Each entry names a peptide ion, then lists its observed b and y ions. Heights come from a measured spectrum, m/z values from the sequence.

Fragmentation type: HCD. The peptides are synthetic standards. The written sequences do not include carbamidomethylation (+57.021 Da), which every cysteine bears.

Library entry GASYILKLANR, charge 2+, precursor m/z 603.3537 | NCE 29
714.462 : 100 = y6
601.378 : 67 = y5
473.283 : 46 = y4
827.546 : 43 = y7
539.324 : 37 = y9++
360.199 : 23 = y3
492.245 : 21 = b5
379.161 : 20 = b4
495.808 : 19 = y8++
216.098 : 16 = b3
414.277 : 14 = y7++
990.609 : 10 = y8
175.119 : 9 = y1
1077.641 : 8 = y9
289.162 : 7 = y2
574.843 : 7 = y10++
129.066 : 6 = b2
605.329 : 6 = b6
846.508 : 6 = b8
917.545 : 4 = b9
357.735 : 3 = y6++
301.193 : 1 = y5++

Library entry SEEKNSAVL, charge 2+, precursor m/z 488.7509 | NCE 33
132.102 : 100 = y1
746.332 : 56 = b7
845.400 : 22 = b8
217.082 : 19 = b2
231.170 : 15 = y2
346.124 : 11 = b3
675.294 : 11 = b6

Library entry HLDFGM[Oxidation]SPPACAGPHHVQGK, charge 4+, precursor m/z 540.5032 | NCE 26
629.809 : 100 = y12++
678.336 : 94 = y13++
452.559 : 68 = y13+++
570.267 : 45 = b5
721.852 : 28 = y14++
804.334 : 23 = b7
717.302 : 22 = b6
359.155 : 18 = b6++
581.283 : 9 = y11++
513.246 : 7 = b4
545.764 : 6 = y10++
251.150 : 5 = b2
332.193 : 4 = y3
402.671 : 4 = b7++
420.208 : 4 = y12+++
204.134 : 3 = y2
366.177 : 3 = b3
568.320 : 3 = y5
285.637 : 2 = b5++
481.570 : 2 = y14+++
802.432 : 2 = y7
859.453 : 2 = y8
431.261 : 1 = y4
1258.611 : 1 = y12

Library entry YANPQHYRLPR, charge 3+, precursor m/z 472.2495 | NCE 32
533.799 : 100 = y8++
590.820 : 81 = y9++
626.339 : 67 = y10++
235.108 : 15 = b2
421.243 : 8 = y6++
175.119 : 6 = y1
485.272 : 6 = y7++
272.172 : 4 = y2
349.151 : 3 = b3
352.714 : 3 = y5++
385.256 : 3 = y3

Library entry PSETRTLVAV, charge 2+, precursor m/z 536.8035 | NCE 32
975.547 : 100 = y9
393.211 : 86 = b7++
785.415 : 71 = b7
884.484 : 67 = b8
189.123 : 52 = y2
442.745 : 44 = b8++
888.515 : 39 = y8
118.086 : 34 = y1
185.092 : 33 = b2
955.521 : 33 = b9
759.472 : 26 = y7
336.669 : 24 = b6++
478.264 : 18 = b9++
672.331 : 15 = b6
571.283 : 7 = b5
314.135 : 5 = b3
286.145 : 3 = b5++
415.182 : 3 = b4
288.192 : 2 = y3

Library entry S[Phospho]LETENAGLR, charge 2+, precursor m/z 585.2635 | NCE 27
760.395 : 100 = y7
889.437 : 37 = y8
659.347 : 26 = y6
530.305 : 23 = y5
345.224 : 12 = y3
410.132 : 9 = b3
416.262 : 9 = y4
281.090 : 8 = b2
175.119 : 6 = y1
1002.521 : 3 = y9
288.203 : 2 = y2
445.222 : 2 = y8++

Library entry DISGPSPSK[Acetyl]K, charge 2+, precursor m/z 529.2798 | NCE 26
829.441 : 100 = y8
229.118 : 42 = b2
343.198 : 40 = y6++
685.388 : 37 = y6
742.409 : 37 = y7
415.224 : 35 = y8++
501.303 : 24 = y4
316.150 : 11 = b3
371.708 : 7 = y7++
588.335 : 6 = y5
147.113 : 5 = y1
373.172 : 3 = b4
317.218 : 2 = y2
404.250 : 2 = y3
471.766 : 2 = y9++
557.257 : 2 = b6
911.447 : 2 = b9

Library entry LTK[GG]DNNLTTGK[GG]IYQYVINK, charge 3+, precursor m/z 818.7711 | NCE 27
927.493 : 100 = y7
1040.578 : 58 = y8
261.156 : 52 = y2
764.430 : 36 = y6
374.240 : 33 = y3
800.390 : 30 = b6
636.372 : 27 = y5
720.896 : 24 = y11++
1339.737 : 21 = y10
1440.785 : 21 = y11
913.474 : 20 = b7
707.868 : 19 = b11++
473.308 : 18 = y4
147.113 : 17 = y1
215.139 : 17 = b2
1120.587 : 17 = y17++
641.861 : 16 = y9++
771.420 : 15 = y12++
1014.521 : 14 = b8
670.372 : 13 = y10++
999.518 : 12 = y16++
991.503 : 10 = b15++
1282.715 : 10 = y9
1541.832 : 9 = y12
572.304 : 8 = b4
1172.591 : 8 = b10
457.277 : 7 = b3
686.347 : 7 = b5
909.971 : 7 = b14++
1041.037 : 7 = b16++

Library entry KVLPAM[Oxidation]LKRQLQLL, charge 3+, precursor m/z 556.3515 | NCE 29
720.442 : 100 = y12++
663.900 : 98 = y11++
769.976 : 53 = y13++
770.488 : 52 = y6
711.934 : 48 = b12++
132.102 : 40 = y1
245.186 : 37 = y2
341.255 : 23 = b3
647.905 : 16 = b11++
228.171 : 13 = b2
509.345 : 10 = b5
328.694 : 8 = b6++
373.245 : 6 = y3
527.334 : 5 = b9++
591.363 : 5 = b10++
615.374 : 5 = y10++
579.855 : 3 = y9++
898.583 : 3 = y7
1011.667 : 3 = y8
614.387 : 2 = y5
1326.793 : 2 = y11

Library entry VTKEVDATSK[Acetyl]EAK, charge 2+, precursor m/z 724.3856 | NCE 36
990.510 : 100 = y9
1119.553 : 96 = y10
891.442 : 95 = y8
458.261 : 57 = b4
624.328 : 51 = y11++
776.415 : 51 = y7
705.378 : 36 = y6
604.330 : 28 = y5
218.150 : 24 = y2
201.123 : 22 = b2
1247.648 : 20 = y11
517.298 : 19 = y4
147.113 : 18 = y1
674.851 : 17 = y12++
329.218 : 12 = b3
347.193 : 12 = y3
672.356 : 5 = b6
557.329 : 4 = b5
615.814 : 4 = b11++

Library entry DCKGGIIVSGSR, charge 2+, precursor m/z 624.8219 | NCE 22
567.308 : 100 = y11++
845.484 : 43 = y9
487.293 : 30 = y10++
276.065 : 17 = b2
618.357 : 17 = y6
631.287 : 9 = b6
404.160 : 8 = b3
406.204 : 8 = y4
788.462 : 8 = y8
505.273 : 7 = y5
973.579 : 6 = y10
461.181 : 5 = b4
744.371 : 4 = b7
843.439 : 4 = b8
518.203 : 3 = b5
731.441 : 3 = y7
175.119 : 2 = y1
319.172 : 2 = y3

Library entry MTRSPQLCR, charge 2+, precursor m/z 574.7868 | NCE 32
673.345 : 100 = y5
760.377 : 96 = y6
175.119 : 94 = y1
814.424 : 42 = b7
389.197 : 38 = b3
701.340 : 33 = b6
233.095 : 28 = b2
974.455 : 24 = b8
448.234 : 19 = y3
476.229 : 18 = b4
509.267 : 15 = y8++
458.743 : 14 = y7++
576.292 : 12 = y4
335.150 : 10 = y2
351.174 : 9 = b6++
337.176 : 6 = y5++
487.731 : 6 = b8++

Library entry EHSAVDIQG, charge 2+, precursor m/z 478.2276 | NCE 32
639.273 : 100 = b6
267.109 : 27 = b2
752.357 : 17 = b7
524.246 : 15 = b5
204.098 : 13 = y2
425.178 : 13 = b4
354.141 : 9 = b3
320.140 : 4 = b6++
317.182 : 1 = y3